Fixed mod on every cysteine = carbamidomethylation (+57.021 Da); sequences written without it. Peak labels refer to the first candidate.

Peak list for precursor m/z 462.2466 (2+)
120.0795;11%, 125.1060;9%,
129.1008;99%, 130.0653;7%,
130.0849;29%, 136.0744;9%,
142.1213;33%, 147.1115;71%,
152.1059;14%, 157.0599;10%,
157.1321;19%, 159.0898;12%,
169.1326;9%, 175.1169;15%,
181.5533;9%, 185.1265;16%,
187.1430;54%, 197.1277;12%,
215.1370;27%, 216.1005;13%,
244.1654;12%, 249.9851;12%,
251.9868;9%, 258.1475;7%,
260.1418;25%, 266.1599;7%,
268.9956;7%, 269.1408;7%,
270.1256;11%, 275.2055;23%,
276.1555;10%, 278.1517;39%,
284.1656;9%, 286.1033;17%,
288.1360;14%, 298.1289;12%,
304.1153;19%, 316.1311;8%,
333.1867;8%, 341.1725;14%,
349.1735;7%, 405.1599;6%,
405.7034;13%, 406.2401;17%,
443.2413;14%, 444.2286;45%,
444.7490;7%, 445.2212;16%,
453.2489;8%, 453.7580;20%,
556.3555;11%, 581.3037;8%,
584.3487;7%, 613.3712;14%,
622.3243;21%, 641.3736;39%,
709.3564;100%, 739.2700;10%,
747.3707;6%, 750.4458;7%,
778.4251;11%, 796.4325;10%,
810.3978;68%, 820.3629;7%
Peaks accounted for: y6 = 709.3564, y1-H2O = 129.1008, y1 = 147.1115, y7 = 810.3978, a2 = 187.1430, y1-NH3 = 130.0849, b2 = 215.1370, y2 = 275.2055, y5 = 622.3243, y3 = 406.2401, y7++ = 405.7034, b2-H2O = 197.1277, TSSE internal = 405.1599
Leading candidate: LTSSEMKK (99%)
Calculated monoisotopic mass: 922.4794 Da
Precursor mass error: -0.8 ppm
Protein: Coagulation factor V (F5, P12259)
Location: 1794-1801
Observed mass: 922.479 Da

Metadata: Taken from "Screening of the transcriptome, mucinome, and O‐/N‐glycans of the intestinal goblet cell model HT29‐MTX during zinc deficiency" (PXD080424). This sample is of Homo sapiens origin. The protease here was trypsin. Instrument: Orbitrap Eclipse (fragmentation by HCD).